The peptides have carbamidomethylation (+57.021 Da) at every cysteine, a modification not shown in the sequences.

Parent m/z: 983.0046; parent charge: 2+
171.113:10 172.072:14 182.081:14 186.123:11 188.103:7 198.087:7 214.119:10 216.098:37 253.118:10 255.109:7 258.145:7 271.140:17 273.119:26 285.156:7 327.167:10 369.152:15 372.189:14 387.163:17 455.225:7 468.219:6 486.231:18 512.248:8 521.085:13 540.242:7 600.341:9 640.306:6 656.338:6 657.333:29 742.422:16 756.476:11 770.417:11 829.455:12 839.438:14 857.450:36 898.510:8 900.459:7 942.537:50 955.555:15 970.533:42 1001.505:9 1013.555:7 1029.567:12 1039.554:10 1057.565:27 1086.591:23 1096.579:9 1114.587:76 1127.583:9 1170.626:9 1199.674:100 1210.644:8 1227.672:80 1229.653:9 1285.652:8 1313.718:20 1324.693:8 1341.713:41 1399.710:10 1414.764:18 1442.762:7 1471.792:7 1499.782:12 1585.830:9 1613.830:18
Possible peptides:
* LTNDGRISISGINTGNVAY [firm]
PTMs: none
Mass error: -0.8 ppm
Bonds covered: 13 of 18
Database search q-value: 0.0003
Protein: Aspartate aminotransferase (got-2.1, O01804)
Location: 391-409
Protein's organism: Caenorhabditis elegans
Measured neutral mass: 1963.995 Da
Order taken from the database: L1-R6
Fragment assignments:
182.081,y1+
253.118,y2+
657.333,b6+
770.417,b7+
857.450,b8+
970.533,b9+
1057.565,b10+
1114.587,b11+
1227.672,b12+
1341.713,b13+
1442.762,b14+
1499.782,b15+
1613.830,b16+
640.306,b6-NH3+
839.438,b8-H2O+
1039.554,b10-H2O+
1096.579,b11-H2O+
1210.644,b12-NH3+
1324.693,b13-NH3+
742.422,a7+
829.455,a8+
942.537,a9+
1029.567,a10+
1086.591,a11+
1199.674,a12+
1313.718,a13+
1414.764,a14+
1471.792,a15+
1585.830,a16+
171.113,GI internal
172.072,GN internal
186.123,NV-CO internal
188.103,TN-CO internal
198.087,TN-H2O internal
214.119,NV internal
216.098,TN internal
255.109,NTG-H2O internal
258.145,ISG internal
271.140,GNV internal
273.119,NTG internal
285.156,GIN internal
372.189,SGIN internal
387.163,NTGN internal

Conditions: The sample comes from Caenorhabditis elegans. Conditions of this sample: strain: syp-4::ha(ie29); gfp::cosa-1(meIs8); genotype: HA-tagged SYP-4, GFP-tagged COSA-1; material: meiotic nuclei from germline; time: young adult (48 hours after L1); medium: peptone-enriched nematode growth medium with E. coli OP50; treatment: bait: anti-HA antibody (SYP-4::HA); extract: anti-HA immunoprecipitation, in-gel digestion. Digestion of the proteins employed chymotrypsin.